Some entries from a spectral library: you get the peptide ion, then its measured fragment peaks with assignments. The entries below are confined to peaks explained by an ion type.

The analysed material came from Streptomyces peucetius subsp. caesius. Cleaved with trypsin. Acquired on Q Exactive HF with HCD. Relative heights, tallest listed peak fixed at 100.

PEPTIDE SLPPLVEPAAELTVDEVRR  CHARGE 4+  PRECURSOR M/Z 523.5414
169.098 15 int(PA)
173.129 72 a_2
175.119 54 y_1
183.113 12 b_2-H2O
183.149 25 int(LP-CO)
201.123 100 b_2
211.145 21 int(LP)
215.649 10 y_3^2
229.119 31 int(VE)
280.169 15 y_4^2
308.196 19 int(LPP)
369.177 9 int(EPAA)
407.267 22 int(PPLV)
437.741 16 y_7^2
494.288 21 y_8^2
536.310 32 int(PPLVE)
558.804 10 y_9^2
559.331 19 y_4
594.323 30 y_10^2
629.844 15 y_11^2
678.367 39 y_12^2
Confidence: 99%

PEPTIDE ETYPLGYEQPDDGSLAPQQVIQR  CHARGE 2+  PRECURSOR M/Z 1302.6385
183.150 14 int(PL-CO)
211.144 6 int(PL)
213.087 5 b_2-H2O
268.166 15 int(PLG)
303.178 12 y_2
376.149 6 b_3-H2O
416.262 16 y_3
431.227 8 int(YPLG)
473.205 8 b_4-H2O
515.336 8 y_4
560.275 18 int(PLGYE)
586.288 7 b_5-H2O
643.397 4 y_5
661.320 5 b_6
688.329 24 int(PLGYEQ)
806.368 6 b_7-H2O
868.500 100 y_7
939.539 30 y_8
1052.627 9 y_9
1139.644 5 y_10
1196.673 29 y_11
1311.706 12 y_12
1426.709 6 y_13
1523.784 83 y_14
1633.801 4 y_15-H2O
1634.808 11 y_15-NH3
1651.843 11 y_15
1780.894 15 y_16
1943.965 7 y_17
2000.978 8 y_18
Confidence: 99%

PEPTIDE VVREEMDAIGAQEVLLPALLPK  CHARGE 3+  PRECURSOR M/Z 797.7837
169.097 23 int(PA)
185.165 12 int(VL-CO)
200.103 14 int(AQ)
211.144 10 int(LP)
213.160 9 int(VL)
226.155 10 y_2-H2O
230.114 10 int(QE-CO)
240.098 12 int(QE-H2O)
244.166 74 y_2
257.124 20 int(GAQ)
258.108 36 int(QE)
282.181 78 int(LPA)
357.250 20 y_3
386.165 22 int(GAQE)
395.266 59 int(LLPA)
550.776 11 b_10^2
638.424 100 y_6
714.844 23 b_13^2
751.511 43 y_7
859.399 54 b_7
864.595 59 y_8
930.436 86 b_8
963.663 31 y_9
1015.521 19 a_9
1043.522 77 b_9
1092.711 23 y_10
1100.543 39 b_10
1171.576 44 b_11
1299.641 10 b_12
1428.676 14 b_13
Confidence: 99%

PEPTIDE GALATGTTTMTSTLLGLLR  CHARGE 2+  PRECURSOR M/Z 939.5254
157.134 10 int(AL-CO)
175.119 19 y_1
185.128 12 int(AL)
212.103 14 int(ATG-H2O)
230.114 8 int(ATG)
242.150 77 b_3
285.191 11 a_4
288.203 15 y_2
313.186 18 b_4
386.240 9 a_5
396.229 11 b_5-H2O
401.286 9 y_3
414.236 14 b_5
458.309 41 y_4
554.288 14 b_7-H2O
571.392 16 y_5
684.476 12 y_6
872.557 37 y_8
973.603 79 y_9
1104.644 72 y_10
1205.694 86 y_11
1306.746 75 y_12
1407.788 38 y_13
1446.787 11 y_14-H2O
1464.814 100 y_14
1565.859 57 y_15
Confidence: 99%

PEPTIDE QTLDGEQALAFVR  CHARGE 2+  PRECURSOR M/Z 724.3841
101.071 27 a_1
120.081 83 imm(F)
175.119 100 y_1
212.103 55 b_2-H2O
230.113 27 b_2
274.188 24 y_2
325.187 28 b_3-H2O
421.255 39 y_3
440.212 34 b_4-H2O
492.294 53 y_4
605.378 42 y_5
676.417 57 y_6
715.377 36 p-H2O^2
804.471 78 y_7
990.535 92 y_9
1105.563 81 y_10
1218.648 65 y_11
Confidence: 99%

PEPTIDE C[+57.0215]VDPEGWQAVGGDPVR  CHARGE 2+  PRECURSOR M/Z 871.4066
133.043 15 a_1
171.113 8 int(AV)
175.119 45 y_1
213.088 9 int(DP)
227.103 17 int(PE)
232.112 87 a_2
260.107 30 b_2
284.124 19 int(PEG)
357.124 9 b_3-H2O
371.241 100 y_3
375.134 39 b_3
600.311 54 y_6
684.345 14 y_13^2
699.378 21 y_7
770.415 36 y_8
881.450 11 y_9-NH3
898.475 37 y_9
1084.563 19 y_10
1141.576 43 y_11
1270.625 9 y_12
1367.674 60 y_13
1482.688 16 y_14
Confidence: 99%